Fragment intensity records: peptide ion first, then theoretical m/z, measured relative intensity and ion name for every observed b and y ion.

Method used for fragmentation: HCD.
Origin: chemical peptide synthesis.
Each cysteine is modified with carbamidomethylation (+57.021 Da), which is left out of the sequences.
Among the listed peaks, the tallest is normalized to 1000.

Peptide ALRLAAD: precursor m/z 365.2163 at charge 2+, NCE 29
134.045  870 <y1>
185.128  100 <b2>
205.082  280 <y2>
227.660  10 <b4^2>
263.179  60 <b5^2>
341.230  290 <b3>
454.314  210 <b4>
525.351  1000 <b5>
545.304  410 <y5>
596.388  560 <b6>
658.388  160 <y6>

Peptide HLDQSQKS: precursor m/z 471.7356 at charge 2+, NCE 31
106.050  280 <y1>
234.145  610 <y2>
251.150  1000 <b2>
291.138  160 <b5^2>
362.203  180 <y3>
366.177  320 <b3>
494.236  440 <b4>
581.268  580 <b5>
692.321  650 <y6>
709.326  830 <b6>
805.405  270 <y7>

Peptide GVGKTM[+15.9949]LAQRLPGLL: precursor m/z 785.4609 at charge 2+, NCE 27
132.102  10 <y1>
157.097  40 <b2>
214.119  10 <b3>
245.186  70 <y2>
302.207  20 <y3>
342.214  120 <b4>
399.260  1000 <y4>
443.261  140 <b5>
512.344  100 <y5>
529.792  80 <b10^2>
586.334  250 <b11^2>
590.297  70 <b6>
634.861  110 <b12^2>
663.372  180 <b13^2>
668.445  200 <y6>
678.905  130 <y12^2>
703.381  100 <b7>
707.416  400 <y13^2>
719.914  620 <b14^2>
756.950  30 <y14^2>
774.418  70 <b8>
796.504  210 <y7>
867.541  280 <y8>
902.476  60 <b9>
980.625  130 <y9>
1058.578  60 <b10>
1127.661  120 <y10>
1171.662  390 <b11>
1228.708  260 <y11>
1413.825  20 <y13>

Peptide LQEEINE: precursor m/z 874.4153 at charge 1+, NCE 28
242.150  710 <b2>
262.103  270 <y2>
371.193  400 <b3>
375.187  120 <y3>
500.235  1000 <b4>
613.319  290 <b5>
633.273  90 <y5>

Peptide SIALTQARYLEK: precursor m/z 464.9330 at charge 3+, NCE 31
147.113  190 <y1>
201.123  250 <b2>
272.160  60 <b3>
276.155  90 <y2>
389.239  20 <y3>
454.253  50 <y7^2>
504.777  360 <y8^2>
552.303  40 <y4>
561.319  250 <y9^2>
596.838  1000 <y10^2>
653.380  10 <y11^2>
708.404  40 <y5>
779.441  120 <y6>
907.500  130 <y7>
1008.547  250 <y8>

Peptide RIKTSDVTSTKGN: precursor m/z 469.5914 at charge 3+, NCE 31
133.061  120 <y1>
190.082  80 <y2>
250.171  70 <b4^2>
270.192  80 <b2>
293.687  80 <b5^2>
304.156  80 <y6^2>
318.177  210 <y3>
351.201  740 <b6^2>
398.287  120 <b3>
400.735  340 <b7^2>
419.225  250 <y4>
451.259  150 <b8^2>
499.335  60 <b4>
506.257  650 <y5>
545.299  40 <b10^2>
586.367  120 <b5>
607.305  1000 <y6>
637.857  100 <b12^2>
701.394  430 <b6>
706.373  150 <y7>
800.462  80 <b7>
821.400  40 <y8>

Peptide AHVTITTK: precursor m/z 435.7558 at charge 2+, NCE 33
147.113  580 <y1>
209.103  1000 <b2>
248.160  250 <y2>
308.172  230 <b3>
349.208  320 <y3>
400.237  370 <y7^2>
409.219  120 <b4>
462.292  100 <y4>
522.303  60 <b5>
563.340  280 <y5>
623.351  30 <b6>
662.408  500 <y6>
724.399  20 <b7>

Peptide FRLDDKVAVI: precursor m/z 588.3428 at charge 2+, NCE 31
132.102  70 <y1>
231.170  310 <y2>
302.207  40 <y3>
304.177  80 <b2>
388.208  90 <b6^2>
437.743  380 <b7^2>
473.261  1000 <b8^2>
522.795  890 <b9^2>
532.288  220 <b4>
644.398  40 <y6>
647.315  270 <b5>
775.410  320 <b6>
874.478  380 <b7>
945.515  430 <b8>
1044.584  40 <b9>

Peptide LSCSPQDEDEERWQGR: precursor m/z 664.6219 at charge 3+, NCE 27
175.119  30 <y1>
201.123  100 <b2>
361.154  30 <b3>
448.186  30 <b4>
480.736  30 <y7^2>
538.249  20 <y8^2>
545.239  10 <b5>
602.771  100 <y9^2>
660.284  70 <y10^2>
702.379  10 <y5>
724.313  50 <y11^2>
772.840  1000 <y12^2>
816.356  570 <y13^2>
831.422  10 <y6>
896.371  460 <y14^2>
939.887  410 <y15^2>
960.465  10 <y7>

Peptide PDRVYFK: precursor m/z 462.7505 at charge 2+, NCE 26
147.113  710 <y1>
213.087  90 <b2>
294.181  350 <y2>
316.164  180 <b5^2>
356.711  340 <y5^2>
369.188  130 <b3>
389.698  80 <b6^2>
414.224  30 <y6^2>
457.245  80 <y3>
468.257  140 <b4>
556.313  30 <y4>
631.320  730 <b5>
712.414  90 <y5>
778.388  1000 <b6>
827.441  150 <y6>